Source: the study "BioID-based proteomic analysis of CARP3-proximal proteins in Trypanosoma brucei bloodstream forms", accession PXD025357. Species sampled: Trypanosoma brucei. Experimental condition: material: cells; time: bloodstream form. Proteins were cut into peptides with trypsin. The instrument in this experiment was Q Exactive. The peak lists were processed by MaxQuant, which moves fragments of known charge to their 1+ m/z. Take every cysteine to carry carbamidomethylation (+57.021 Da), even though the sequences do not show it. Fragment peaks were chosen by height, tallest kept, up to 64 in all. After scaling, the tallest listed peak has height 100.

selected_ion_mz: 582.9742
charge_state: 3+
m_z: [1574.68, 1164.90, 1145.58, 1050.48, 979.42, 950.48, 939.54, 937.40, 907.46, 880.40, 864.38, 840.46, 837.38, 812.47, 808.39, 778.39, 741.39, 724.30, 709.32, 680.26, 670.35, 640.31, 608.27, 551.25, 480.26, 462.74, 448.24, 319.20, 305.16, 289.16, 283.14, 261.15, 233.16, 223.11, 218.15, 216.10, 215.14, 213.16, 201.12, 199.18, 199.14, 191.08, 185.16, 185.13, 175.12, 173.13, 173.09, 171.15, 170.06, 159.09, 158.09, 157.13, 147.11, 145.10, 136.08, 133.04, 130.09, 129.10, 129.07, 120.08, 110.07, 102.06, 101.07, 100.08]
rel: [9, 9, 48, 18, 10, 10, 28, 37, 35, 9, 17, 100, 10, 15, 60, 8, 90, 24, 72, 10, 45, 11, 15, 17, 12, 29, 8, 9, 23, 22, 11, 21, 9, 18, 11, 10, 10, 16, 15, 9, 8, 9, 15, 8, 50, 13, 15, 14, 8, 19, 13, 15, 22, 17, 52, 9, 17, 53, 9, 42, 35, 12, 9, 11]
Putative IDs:
  K(+27.99)RELDAVVVTCETAK | probable, 85%
Modifications: formylation on K1
Formula: C73H127N21O26S
Calculated mass: 1745.8982 Da
Mass error: +1.5 ppm
Explained intensity: 46%
Bonds covered: 10 of 14
Source protein: Sodium stibogluconate resistance protein (Tb07.27E10.660, Q57ZF5)
Location: 246-260
Order not shown by the fragments: K1-D5
Interpreted peaks: y1 147.11 | y2 218.15 | y3 319.20 | y4 448.24 | y5 608.27 | y6 709.32 | y7 808.39 | y8 907.46 | b5 670.35 | b6 741.39 | b7 840.46 | b8 939.54 | y1-NH3 130.09 | y2-NH3 201.12 | a1 129.10 | int TA-CO 145.10 | int VV-CO 171.15 | int TA 173.09 | int VV 199.14 | immonium E 102.06 | immonium C(cam) 133.04